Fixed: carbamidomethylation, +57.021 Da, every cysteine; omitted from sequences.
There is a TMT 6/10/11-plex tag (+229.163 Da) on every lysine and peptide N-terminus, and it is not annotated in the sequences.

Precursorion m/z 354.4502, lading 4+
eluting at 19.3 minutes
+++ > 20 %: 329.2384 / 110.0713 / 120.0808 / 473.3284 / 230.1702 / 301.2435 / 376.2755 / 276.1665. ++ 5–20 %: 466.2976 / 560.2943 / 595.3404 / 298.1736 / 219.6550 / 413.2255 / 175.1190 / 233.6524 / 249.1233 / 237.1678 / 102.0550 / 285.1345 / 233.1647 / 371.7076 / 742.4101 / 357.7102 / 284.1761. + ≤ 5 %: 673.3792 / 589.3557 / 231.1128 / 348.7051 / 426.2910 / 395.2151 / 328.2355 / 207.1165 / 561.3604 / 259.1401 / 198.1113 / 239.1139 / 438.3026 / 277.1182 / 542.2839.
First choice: VHEFIFHTR - high
Formula: C64[13C]4H100N17[15N]O15; Mass error: -0.2 ppm; Bonds covered: 8 of 8; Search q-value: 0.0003; Observed mass: 1413.772 Da
Ion assignments: immonium E 102.0550 | immonium H 110.0713 | immonium F 120.0808 | y(1) 175.1190 | y(3)-H2O²⁺ 198.1113 | y(3)²⁺ 207.1165 | cleaved tag 230.1702 | b(2)²⁺ 233.6524 | internal HT 239.1139 | internal EF-CO 249.1233 | y(2)-NH3 259.1401 | y(2) 276.1665 | internal EF 277.1182 | internal FH 285.1345 | b(3)²⁺ 298.1736 | a(1) 301.2435 | b(1) 329.2384 | b(4)²⁺ 371.7076 | y(3)-H2O 395.2151 | y(3) 413.2255 | a(2) 438.3026 | b(2) 466.2976 | y(4)-H2O 542.2839 | y(4) 560.2943 | b(3) 595.3404 | y(5) 673.3792 | b(4) 742.4101

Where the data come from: Material from Homo sapiens was analysed. For digestion, trypsin was used. Precursors were fragmented using HCD; instrument: Orbitrap Fusion.